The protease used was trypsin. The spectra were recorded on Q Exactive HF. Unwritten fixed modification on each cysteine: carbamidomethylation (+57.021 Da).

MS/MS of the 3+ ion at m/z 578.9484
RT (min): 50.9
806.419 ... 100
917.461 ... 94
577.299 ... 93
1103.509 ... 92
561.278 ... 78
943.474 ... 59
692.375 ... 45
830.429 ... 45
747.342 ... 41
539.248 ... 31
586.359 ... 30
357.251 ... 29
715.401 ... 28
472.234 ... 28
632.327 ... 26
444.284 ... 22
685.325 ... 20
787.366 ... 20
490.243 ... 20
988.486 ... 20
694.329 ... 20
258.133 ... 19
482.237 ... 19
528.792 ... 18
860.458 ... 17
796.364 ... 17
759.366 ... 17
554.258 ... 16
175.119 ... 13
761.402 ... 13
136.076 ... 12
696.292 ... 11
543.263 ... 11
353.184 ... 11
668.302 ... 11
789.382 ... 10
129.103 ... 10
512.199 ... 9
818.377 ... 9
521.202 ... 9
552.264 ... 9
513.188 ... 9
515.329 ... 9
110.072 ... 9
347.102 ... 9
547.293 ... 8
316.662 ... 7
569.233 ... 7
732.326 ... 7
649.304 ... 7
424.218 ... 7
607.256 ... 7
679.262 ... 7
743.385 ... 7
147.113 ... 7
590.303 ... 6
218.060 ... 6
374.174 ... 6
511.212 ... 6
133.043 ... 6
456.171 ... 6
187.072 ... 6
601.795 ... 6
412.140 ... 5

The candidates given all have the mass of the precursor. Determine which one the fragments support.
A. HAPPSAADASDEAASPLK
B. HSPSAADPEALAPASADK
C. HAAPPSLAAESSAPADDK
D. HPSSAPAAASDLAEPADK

Which one? A, HAPPSAADASDEAASPLK. Matched b and y ions: 18 for A, 1 for B, 2 for C and 2 for D.

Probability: 0.99
Peak identities:
immonium H 110.072
y1-H2O 129.103
y1 147.113
int AD 187.072
b7++ 316.662
int APPS 353.184
y3 357.251
b8++ 374.174
int PPSAA 424.218
y4 444.284
b5-H2O 472.234
b5 490.243
y5 515.329
int PPSAAD 539.248
b6-H2O 543.263
y11++ 552.264
b6 561.278
y6 586.359
b7 632.327
y7 715.401
b8 747.342
b9 818.377
y8 830.429
y9 917.461
y10 988.486
y11 1103.509